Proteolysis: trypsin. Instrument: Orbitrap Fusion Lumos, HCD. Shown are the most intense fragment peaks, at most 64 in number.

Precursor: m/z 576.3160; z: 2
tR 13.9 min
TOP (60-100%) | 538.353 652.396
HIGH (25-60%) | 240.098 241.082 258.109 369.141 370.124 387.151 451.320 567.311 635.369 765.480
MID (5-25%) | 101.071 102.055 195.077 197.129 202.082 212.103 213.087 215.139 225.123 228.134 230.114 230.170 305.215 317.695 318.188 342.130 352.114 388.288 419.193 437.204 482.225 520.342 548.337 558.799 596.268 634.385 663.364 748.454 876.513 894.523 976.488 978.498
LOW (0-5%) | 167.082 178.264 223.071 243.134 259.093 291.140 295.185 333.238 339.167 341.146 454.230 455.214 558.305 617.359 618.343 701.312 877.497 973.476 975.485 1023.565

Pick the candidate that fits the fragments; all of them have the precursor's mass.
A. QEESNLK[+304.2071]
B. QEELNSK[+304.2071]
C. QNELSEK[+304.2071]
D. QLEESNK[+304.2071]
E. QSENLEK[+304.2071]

It is B, QEELNSK[+304.2071]. Tally of matched b and y ions: 7 for A, 9 for B, 3 for C, 4 for D and 3 for E.

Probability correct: 0.99
Peak assignments: 101.07 (a1); 102.06 (E immonium); 202.08 (internal NS); 215.14 (internal EL-CO); 225.12 (internal EL-H2O); 228.13 (internal LN); 230.11 (a2); 240.10 (b2-H2O); 241.08 (b2-NH3); 243.13 (internal EL); 258.11 (b2); 259.09 (internal EE); 305.22 (whole tag); 369.14 (b3-H2O); 370.12 (b3-NH3); 387.15 (b3); 451.32 (y1); 482.23 (b4-H2O); 520.34 (y2-H2O); 538.35 (y2); 567.31 (precursor-H2O++); 596.27 (b5-H2O); 634.39 (y3-H2O); 635.37 (y3-NH3); 652.40 (y3); 701.31 (b6); 748.45 (y4-NH3); 765.48 (y4); 876.51 (y5-H2O); 877.50 (y5-NH3); 894.52 (y5); 1023.57 (y6)